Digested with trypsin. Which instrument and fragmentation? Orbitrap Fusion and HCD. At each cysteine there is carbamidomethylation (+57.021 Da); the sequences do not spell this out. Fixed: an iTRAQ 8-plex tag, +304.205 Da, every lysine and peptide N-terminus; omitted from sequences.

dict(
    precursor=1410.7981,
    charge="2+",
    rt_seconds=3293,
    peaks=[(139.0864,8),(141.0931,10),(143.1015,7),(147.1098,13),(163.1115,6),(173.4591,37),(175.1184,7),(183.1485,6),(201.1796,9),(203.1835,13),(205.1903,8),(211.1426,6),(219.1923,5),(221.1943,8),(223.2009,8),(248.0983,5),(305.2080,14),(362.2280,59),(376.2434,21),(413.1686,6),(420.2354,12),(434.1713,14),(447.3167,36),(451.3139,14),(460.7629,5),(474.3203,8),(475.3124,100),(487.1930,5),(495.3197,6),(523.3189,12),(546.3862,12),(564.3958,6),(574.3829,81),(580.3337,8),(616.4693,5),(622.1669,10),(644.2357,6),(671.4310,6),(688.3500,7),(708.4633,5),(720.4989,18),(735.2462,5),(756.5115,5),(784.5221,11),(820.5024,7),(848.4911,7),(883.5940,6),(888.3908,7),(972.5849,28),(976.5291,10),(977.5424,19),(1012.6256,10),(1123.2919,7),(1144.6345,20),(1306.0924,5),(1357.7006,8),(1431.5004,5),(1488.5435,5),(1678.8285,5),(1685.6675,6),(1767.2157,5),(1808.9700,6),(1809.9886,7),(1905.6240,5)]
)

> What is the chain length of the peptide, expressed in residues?
The peptide is 20 residues long.

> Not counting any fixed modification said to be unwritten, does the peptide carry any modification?
No reportable modification.

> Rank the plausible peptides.
GIVPIVEPEILPDGDHDLKR
Certainty: almost certain

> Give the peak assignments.
y1 = 175.12 | y3 = 720.50 | y5 = 972.58 | y7 = 1144.63 | y13 = 1808.97 | b1 = 362.23 | b2 = 475.31 | b3 = 574.38 | b4 = 671.43 | b5 = 784.52 | b6 = 883.59 | b7 = 1012.63 | a2 = 447.32 | a3 = 546.39 | PI-CO internal = 183.15 | PI internal = 211.14 | intact tag = 305.21 | y13 isotope = 1809.99

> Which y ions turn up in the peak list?
y1, y3, y5, y7 and y13.

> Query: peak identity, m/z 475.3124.
The peak at m/z 475.3124 comes from b2, that is, the first 2 residues (GI), charge 1+.

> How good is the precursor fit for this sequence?
Theoretical m/z = 1410.8076, thus error = -6.7 ppm.

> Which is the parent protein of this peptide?
Fructose-bisphosphate aldolase (ALDOA, A0A8D1HN75), residues 354 to 373; the same sequence is also encoded elsewhere (other genes: 7).